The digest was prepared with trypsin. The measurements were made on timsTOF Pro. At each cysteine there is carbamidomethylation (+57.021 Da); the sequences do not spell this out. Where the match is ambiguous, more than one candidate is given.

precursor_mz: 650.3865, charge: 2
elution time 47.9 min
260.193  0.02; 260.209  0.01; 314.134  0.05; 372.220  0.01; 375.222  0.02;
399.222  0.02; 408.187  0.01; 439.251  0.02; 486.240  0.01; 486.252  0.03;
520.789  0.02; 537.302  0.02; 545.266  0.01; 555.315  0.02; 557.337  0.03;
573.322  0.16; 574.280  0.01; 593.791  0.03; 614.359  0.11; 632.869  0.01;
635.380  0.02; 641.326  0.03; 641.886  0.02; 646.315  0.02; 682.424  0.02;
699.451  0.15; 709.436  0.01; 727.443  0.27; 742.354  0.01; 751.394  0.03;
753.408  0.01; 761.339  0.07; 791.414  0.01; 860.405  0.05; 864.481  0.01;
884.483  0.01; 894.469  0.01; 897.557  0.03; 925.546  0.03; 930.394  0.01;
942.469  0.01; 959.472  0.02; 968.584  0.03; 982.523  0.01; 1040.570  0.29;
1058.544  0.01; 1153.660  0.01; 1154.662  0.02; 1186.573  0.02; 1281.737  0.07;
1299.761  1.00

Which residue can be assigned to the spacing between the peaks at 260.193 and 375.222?
The gap amounts to 115.029; the matching residue is aspartate (D) at residue mass 115.027.

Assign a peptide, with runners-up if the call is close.
1. RISSIGLPTDLK [0.99]

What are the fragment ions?
1299.761	precursor
1040.570	b10
727.443	b7
573.322	y5
699.451	a7
614.359	b6
314.134	internal PTD
925.546	b9
557.337	b5
555.315	y5-H2O
375.222	y3
520.789	b10^2+
260.193	y2
1154.662	b11 isotope
372.220	y7^2+
1153.660	b11
709.436	b7-H2O

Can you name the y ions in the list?
y2, y3, y5 and y7.

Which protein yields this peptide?
72 kDa type IV collagenase (A0A8C7UL63, Oncorhynchus mykiss), residues 560 to 571 (shared; other genes: 24).

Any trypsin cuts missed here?
Missed after R1; count 1.